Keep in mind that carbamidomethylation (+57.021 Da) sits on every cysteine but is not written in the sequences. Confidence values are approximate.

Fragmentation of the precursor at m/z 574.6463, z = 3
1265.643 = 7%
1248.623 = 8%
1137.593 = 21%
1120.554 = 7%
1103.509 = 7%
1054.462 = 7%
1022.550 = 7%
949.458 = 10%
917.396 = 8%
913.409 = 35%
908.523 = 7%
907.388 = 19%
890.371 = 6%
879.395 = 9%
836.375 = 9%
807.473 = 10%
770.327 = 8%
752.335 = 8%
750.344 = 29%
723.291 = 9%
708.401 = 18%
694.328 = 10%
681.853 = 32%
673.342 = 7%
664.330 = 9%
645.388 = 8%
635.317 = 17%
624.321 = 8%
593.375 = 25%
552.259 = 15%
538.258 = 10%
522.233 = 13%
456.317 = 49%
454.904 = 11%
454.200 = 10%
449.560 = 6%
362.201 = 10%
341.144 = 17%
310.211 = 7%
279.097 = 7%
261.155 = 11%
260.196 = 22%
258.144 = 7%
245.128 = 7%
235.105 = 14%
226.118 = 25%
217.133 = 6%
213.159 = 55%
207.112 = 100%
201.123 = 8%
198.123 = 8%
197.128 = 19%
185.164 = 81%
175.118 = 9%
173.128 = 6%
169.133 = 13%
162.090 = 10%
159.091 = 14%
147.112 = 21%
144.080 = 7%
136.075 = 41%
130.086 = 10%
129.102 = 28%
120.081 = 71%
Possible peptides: {"VLFPQDNTVDHPVIK": 0.99}
PTMs: none | Calculated mass: 1720.9148 Da | Bond coverage: 11 of 14 | Source protein: PLXNA (MEDL_1020, A0A8S3PQ76) | Measured neutral mass: 1720.917 Da
Identified fragments: imm F at 120.081 | y1-H2O at 129.102 | y1-NH3 at 130.086 | y1 at 147.112 | PV-CO internal at 169.133 | TV-CO internal at 173.128 | a2 at 185.164 | PV internal at 197.128 | PQ-CO internal at 198.123 | TV internal at 201.123 | b2 at 213.159 | FP-CO internal at 217.133 | PQ internal at 226.118 | FP internal at 245.128 | y2 at 260.196 | PVI internal at 310.211 | PQD internal at 341.144 | y12+++ at 454.904 | y4 at 456.317 | y5 at 593.375 | y11-H2O++ at 624.321 | y12++ at 681.853 | y6 at 708.401 | y7 at 807.473 | y8 at 908.523 | y10-NH3 at 1120.554 | y10 at 1137.593 | y11 at 1265.643

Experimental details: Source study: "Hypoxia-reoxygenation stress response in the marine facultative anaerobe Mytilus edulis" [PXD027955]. Sampled organism(s): Mytilus edulis. Experimental condition: material: digestive gland mitochondria; extract: phosphoprotein enrichment; treatment: normoxic control. Protease: trypsin. The peptides were measured on Q Exactive.